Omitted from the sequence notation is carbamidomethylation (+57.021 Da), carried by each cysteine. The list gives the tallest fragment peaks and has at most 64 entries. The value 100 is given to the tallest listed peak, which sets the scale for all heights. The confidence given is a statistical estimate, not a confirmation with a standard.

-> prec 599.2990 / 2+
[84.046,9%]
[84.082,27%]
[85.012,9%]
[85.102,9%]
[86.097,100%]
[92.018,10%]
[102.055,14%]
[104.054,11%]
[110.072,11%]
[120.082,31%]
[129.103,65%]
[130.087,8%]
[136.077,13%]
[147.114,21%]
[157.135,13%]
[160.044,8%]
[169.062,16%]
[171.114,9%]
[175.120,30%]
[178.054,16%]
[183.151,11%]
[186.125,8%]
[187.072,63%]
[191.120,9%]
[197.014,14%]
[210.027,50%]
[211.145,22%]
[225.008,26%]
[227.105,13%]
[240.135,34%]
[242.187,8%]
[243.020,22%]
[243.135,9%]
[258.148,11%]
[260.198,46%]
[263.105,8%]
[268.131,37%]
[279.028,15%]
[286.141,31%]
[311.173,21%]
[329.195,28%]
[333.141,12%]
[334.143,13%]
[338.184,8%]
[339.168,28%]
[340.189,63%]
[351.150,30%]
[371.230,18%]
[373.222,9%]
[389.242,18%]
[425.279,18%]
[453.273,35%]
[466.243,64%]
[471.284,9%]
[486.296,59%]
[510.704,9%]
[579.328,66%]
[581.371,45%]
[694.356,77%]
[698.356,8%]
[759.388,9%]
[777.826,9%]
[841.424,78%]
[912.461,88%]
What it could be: {"EGVAFDIGAYR": "99%"}
Formula: C54H80N14O17 | Calculated monoisotopic mass: 1196.5826 Da | Mass error: +0.7 ppm | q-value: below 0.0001 | Measured neutral mass: 1196.583 Da | Order taken from the database: E1-G2, G8-A9
Fragment assignments:
175.120 y1
338.184 y2
466.243 y4
579.328 y5
694.356 y6
841.424 y7
912.461 y8
187.072 b2
286.141 b3
169.062 b2-H2O
268.131 b3-H2O
339.168 b4-H2O
102.055 a1
258.148 a3
171.114 internal VA
263.105 internal FD
334.143 internal AFD
84.046 imm. E-H2O
86.097 imm. L/I
120.082 imm. F
136.077 imm. Y

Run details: Proteins were proteolysed with trypsin. The instrument used was Q Exactive.